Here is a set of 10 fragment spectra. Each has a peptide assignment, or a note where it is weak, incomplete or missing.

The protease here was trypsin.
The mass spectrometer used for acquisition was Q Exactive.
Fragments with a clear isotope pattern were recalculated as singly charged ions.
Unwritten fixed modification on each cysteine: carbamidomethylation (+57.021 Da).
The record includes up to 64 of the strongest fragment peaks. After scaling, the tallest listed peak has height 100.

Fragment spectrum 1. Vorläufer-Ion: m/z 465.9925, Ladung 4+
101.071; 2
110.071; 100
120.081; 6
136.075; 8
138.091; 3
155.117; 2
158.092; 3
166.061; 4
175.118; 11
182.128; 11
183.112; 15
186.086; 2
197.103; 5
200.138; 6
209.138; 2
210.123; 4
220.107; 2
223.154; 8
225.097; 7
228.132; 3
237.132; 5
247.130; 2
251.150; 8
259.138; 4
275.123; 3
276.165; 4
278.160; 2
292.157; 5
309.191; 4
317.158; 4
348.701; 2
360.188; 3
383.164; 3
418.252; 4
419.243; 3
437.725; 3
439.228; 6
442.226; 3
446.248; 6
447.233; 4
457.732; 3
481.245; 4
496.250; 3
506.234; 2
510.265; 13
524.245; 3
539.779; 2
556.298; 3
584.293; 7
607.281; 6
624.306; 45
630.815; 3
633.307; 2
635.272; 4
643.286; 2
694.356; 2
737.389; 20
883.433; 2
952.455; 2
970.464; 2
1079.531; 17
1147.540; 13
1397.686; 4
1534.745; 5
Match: unassigned
Precursor neutral mass: 1859.941 Da

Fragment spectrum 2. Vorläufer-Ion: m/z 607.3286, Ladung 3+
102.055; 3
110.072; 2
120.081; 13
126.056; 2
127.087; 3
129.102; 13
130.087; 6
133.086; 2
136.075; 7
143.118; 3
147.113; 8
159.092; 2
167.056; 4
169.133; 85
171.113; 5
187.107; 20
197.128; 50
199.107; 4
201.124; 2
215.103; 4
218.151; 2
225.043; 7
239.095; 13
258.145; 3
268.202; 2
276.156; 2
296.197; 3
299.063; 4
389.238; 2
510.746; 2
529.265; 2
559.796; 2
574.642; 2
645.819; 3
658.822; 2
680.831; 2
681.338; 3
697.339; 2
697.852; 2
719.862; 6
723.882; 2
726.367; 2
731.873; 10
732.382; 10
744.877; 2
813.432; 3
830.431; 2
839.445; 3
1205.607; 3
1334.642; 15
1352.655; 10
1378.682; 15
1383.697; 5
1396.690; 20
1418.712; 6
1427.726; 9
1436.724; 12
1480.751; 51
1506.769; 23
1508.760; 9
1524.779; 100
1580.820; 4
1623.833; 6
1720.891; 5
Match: no peptide assigned
Precursor neutral mass: 1818.964 Da

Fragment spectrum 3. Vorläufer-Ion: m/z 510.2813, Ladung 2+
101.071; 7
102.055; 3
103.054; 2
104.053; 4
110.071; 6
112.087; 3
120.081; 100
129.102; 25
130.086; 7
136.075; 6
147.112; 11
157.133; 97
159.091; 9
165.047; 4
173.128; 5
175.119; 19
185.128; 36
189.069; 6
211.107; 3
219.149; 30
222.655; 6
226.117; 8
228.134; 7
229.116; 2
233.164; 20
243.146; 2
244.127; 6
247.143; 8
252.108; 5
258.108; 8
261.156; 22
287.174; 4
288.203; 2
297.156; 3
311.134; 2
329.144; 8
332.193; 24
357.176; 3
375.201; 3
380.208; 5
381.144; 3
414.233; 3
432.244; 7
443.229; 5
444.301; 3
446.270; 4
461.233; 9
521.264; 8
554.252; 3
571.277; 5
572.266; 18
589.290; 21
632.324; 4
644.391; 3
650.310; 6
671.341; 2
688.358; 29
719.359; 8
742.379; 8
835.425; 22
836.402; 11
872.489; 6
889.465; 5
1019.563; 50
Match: ALFVQEANK
Est. probability: 0.99
Runners-up: none
PTMs: none
Mass error: +3.2 ppm
Precursor neutral mass: 1018.548 Da
Marked peaks:
120.081,imm(F)
157.133,a2+
185.128,b2+
219.149,internal-FV-CO
688.358,b6+
129.102,y1-H2O+
332.193,b3+
835.425,y7+
261.156,y2+
589.290,y5+
572.266,y5-NH3+
147.112,y1+
461.233,y4+
247.143,internal-FV
742.379,b7-NH3+
329.144,internal-QEA
258.108,internal-QE
101.071,imm(Q)
130.086,y1-NH3+
228.134,internal-VQ
244.127,y2-NH3+
571.277,y5-H2O+
375.201,internal-FVQ
102.055,imm(E)
357.176,internal-VQE
243.146,y2-H2O+
671.341,b6-NH3+
311.134,internal-QEA-H2O

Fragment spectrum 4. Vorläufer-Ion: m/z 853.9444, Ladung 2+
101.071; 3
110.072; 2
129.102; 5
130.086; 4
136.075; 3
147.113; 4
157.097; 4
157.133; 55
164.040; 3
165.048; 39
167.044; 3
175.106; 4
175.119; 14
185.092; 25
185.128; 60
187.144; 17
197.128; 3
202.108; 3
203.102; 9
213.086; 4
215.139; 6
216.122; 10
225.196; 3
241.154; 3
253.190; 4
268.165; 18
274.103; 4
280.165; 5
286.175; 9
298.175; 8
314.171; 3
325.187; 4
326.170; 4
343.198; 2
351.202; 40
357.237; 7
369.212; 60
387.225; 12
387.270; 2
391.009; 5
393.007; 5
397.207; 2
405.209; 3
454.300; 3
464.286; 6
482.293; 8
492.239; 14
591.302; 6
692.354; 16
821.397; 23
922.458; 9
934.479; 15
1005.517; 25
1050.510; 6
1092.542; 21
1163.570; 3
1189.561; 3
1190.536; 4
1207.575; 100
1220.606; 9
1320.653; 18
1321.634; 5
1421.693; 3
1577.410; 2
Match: ALETAGIQYQEDLVR selected as M+1
Est. probability: 0.98
Runners-up: none
PTMs: none
Precursor neutral mass: 1705.874 Da (M+1 peak)
Marked peaks:
185.128,b2+
157.133,a2+
175.119,y1+
286.175,a3+
922.458,y7+
1220.606,y10+
1050.510,y8+
314.171,b3+
136.075,imm(Y)
405.209,internal-IQY
101.071,imm(Q)
397.207,b4-H2O+
343.198,internal-TAGI
387.270,y3+

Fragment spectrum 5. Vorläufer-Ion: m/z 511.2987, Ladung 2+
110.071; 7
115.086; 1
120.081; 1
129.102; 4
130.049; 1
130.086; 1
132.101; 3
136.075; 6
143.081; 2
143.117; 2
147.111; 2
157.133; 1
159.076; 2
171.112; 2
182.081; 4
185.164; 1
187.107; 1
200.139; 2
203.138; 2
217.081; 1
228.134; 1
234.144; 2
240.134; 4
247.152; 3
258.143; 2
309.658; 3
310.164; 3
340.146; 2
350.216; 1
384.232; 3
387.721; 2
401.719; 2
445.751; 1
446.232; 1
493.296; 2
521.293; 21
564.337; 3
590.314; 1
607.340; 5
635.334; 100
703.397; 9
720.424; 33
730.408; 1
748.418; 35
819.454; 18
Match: RINHNIAAL
Est. probability: 0.99
Runners-up: none
PTMs: none
Mass error: -0.0 ppm
Precursor neutral mass: 1020.583 Da
Marked peaks:
635.334,b5+
748.418,b6+
720.424,a6+
521.293,b4+
819.454,b7+
110.071,imm(H)
607.340,a5+
132.101,y1+
384.232,b3+
309.658,b5-NH3++
203.138,y2+
200.139,internal-IN-CO
143.081,internal-AA
493.296,a4+
401.719,b7-NH3++
228.134,internal-IN
445.751,b8++
730.408,b6-H2O+
115.086,internal-AA-CO

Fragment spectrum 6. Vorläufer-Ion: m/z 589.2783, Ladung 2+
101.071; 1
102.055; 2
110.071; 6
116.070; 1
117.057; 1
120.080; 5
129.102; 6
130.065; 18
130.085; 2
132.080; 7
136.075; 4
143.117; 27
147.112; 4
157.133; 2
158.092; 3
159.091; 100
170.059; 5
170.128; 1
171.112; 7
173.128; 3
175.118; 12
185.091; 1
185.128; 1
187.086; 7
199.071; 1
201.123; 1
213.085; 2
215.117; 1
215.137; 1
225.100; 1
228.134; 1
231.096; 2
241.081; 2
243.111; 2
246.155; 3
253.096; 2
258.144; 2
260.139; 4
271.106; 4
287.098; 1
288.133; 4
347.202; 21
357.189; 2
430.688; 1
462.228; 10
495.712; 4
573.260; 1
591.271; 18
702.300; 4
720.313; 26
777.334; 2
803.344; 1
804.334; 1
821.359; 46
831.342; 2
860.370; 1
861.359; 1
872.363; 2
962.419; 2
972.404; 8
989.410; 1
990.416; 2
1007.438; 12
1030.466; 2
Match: not identified
Precursor neutral mass: 1176.542 Da

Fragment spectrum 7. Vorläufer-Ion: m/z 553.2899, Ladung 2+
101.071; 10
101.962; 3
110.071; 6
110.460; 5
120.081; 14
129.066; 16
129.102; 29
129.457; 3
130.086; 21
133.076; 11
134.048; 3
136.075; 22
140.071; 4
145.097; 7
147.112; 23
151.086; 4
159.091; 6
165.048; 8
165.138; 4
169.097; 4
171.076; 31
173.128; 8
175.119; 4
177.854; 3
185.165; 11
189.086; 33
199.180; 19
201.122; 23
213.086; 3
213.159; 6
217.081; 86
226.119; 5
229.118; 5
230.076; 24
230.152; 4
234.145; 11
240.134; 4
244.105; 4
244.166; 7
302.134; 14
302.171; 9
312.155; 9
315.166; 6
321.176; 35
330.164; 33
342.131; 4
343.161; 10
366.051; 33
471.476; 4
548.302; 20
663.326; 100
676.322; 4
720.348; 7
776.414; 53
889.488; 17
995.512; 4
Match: TDLIN[+0.9840]NISSK
Est. probability: 0.95
Runners-up: none
PTMs: deamidation on N5
Mass error: -0.9 ppm
Precursor neutral mass: 1104.565 Da
Marked peaks:
663.326,y6+
217.081,b2+
776.414,y7+
321.176,y3+
189.086,a2+
330.164,b3+
129.102,y1-H2O+
230.076,internal-N[+0.9840]N
147.112,y1+
201.122,internal-IS
130.086,y1-NH3+
548.302,y5+
889.488,y8+
234.145,y2+
343.161,internal-IN[+0.9840]N
312.155,b3-H2O+
302.171,a3+
173.128,internal-IS-CO
315.166,internal-NIS
229.118,internal-DL

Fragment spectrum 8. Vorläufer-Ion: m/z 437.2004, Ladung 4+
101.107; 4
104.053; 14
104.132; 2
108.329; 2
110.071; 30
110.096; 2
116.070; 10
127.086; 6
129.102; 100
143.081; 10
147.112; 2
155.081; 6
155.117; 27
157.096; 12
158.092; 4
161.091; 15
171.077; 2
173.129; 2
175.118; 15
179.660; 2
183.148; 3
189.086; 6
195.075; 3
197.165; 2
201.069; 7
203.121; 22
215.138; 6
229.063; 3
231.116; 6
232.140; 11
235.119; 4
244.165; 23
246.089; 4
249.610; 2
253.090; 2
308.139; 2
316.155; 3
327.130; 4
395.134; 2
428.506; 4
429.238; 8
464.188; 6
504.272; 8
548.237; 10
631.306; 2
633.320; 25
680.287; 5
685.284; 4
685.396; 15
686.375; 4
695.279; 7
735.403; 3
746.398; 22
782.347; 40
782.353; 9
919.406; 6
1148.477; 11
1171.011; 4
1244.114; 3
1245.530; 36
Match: GVVMNPNDHP[+15.9949]HGGGEGR
Est. probability: 0.15
Runners-up: GVVMNPNDHPH[+15.9949]GGGEGR, 0.10
Precursor neutral mass: 1744.772 Da
Marked peaks, taking the likeliest candidate:
129.102,a2+
1245.530,y12+
110.071,imm(H)
203.121,internal-VM-CO
175.118,y1+
104.053,imm(M)
157.096,b2+
232.140,y2+
1148.477,y11+
782.353,y8+
919.406,y9+
464.188,internal-PNDH
231.116,internal-VM
680.287,y13++
246.089,internal-MN
327.130,internal-PND
158.092,y1-NH3+
253.090,internal-DH

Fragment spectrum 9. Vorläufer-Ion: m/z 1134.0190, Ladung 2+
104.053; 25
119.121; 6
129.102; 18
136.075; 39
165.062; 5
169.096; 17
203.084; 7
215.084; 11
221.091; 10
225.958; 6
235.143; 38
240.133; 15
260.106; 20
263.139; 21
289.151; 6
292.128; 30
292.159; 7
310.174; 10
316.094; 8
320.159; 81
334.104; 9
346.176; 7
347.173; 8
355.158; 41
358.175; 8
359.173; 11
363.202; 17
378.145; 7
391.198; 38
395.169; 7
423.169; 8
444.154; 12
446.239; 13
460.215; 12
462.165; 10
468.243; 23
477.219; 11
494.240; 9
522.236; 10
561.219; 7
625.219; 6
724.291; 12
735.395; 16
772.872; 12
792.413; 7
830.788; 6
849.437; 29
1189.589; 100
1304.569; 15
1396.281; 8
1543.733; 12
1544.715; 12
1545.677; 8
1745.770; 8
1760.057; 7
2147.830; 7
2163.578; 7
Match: VYGPMDDPLDGPNGEAGLSAYK selected as M+1
Est. probability: 0.55
Runners-up: none
Precursor neutral mass: 2266.023 Da (M+1 peak)
Marked peaks:
320.159,b3+
136.075,imm(Y)
235.143,a2+
104.053,imm(M)
468.243,y4+
263.139,b2+
129.102,y1-H2O+
363.202,y3-H2O+
310.174,y2+

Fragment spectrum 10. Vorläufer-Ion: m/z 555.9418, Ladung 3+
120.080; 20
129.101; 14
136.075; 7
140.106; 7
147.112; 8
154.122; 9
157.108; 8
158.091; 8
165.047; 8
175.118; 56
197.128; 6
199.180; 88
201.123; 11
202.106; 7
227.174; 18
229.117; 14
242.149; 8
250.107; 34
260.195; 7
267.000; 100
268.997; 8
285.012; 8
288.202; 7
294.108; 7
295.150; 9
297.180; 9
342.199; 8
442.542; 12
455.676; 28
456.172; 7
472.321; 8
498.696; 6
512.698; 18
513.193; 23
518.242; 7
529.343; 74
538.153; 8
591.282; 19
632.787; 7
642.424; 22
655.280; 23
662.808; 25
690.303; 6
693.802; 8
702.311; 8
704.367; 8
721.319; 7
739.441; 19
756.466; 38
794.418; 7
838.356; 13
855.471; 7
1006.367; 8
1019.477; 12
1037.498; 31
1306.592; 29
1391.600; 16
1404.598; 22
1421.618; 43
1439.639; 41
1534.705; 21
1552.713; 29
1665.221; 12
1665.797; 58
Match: LLDSAEAGDNIGALLR plus a calcium ion in place of two protons (+37.947 Da), site not determined
Est. probability: 0.90
Runners-up: none
Precursor neutral mass: 1664.804 Da
Marked peaks:
199.180,a2+
529.343,y5+
1665.797,parent+
175.118,y1+
1421.618,y14-H2O+
1439.639,y14+
756.466,y7+
1037.498,y10+
1552.713,y15+
1306.592,y13-H2O+
662.808,y13++
642.424,y6+
1534.705,y15-H2O+
739.441,y7-NH3+
227.174,b2+
229.117,internal-LD
1019.477,y10-H2O+
201.123,internal-LD-CO
158.091,y1-NH3+
342.199,b3+
1006.367,b10-H2O+
242.149,internal-IGA
472.321,y4+
157.108,y1-H2O+
288.202,y2+
518.242,y15+++